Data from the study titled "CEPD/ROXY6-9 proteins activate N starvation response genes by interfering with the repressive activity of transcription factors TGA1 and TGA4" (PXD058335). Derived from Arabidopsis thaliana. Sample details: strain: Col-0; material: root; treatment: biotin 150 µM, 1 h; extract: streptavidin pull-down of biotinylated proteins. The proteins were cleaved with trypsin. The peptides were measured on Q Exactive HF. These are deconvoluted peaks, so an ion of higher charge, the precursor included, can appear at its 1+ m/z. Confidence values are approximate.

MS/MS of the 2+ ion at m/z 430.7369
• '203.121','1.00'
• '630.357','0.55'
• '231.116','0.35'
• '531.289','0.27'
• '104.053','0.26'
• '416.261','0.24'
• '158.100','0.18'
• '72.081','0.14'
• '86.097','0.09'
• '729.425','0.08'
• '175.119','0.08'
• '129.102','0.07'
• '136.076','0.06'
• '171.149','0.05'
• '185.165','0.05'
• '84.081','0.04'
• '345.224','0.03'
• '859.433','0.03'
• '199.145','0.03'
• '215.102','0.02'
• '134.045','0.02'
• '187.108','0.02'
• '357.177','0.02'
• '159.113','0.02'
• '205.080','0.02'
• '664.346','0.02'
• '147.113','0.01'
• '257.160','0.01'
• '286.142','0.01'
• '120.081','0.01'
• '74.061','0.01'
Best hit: MVVDAAVR, 99%
Modified residues: none
Monoisotopic mass: 859.4586 Da
Error: +0.8 ppm
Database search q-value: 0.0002
Residues whose order the peaks leave open: A6-V7
Assignments:
72.081	imm. V
104.053	imm. M
171.149	int VV-CO
175.119	y1
187.108	int VD-CO
199.145	int VV
203.121	a2
215.102	int VD
231.116	b2
257.160	y2-NH3
286.142	int VDA
345.224	y3
357.177	int VDAA
416.261	y4
531.289	y5
630.357	y6
729.425	y7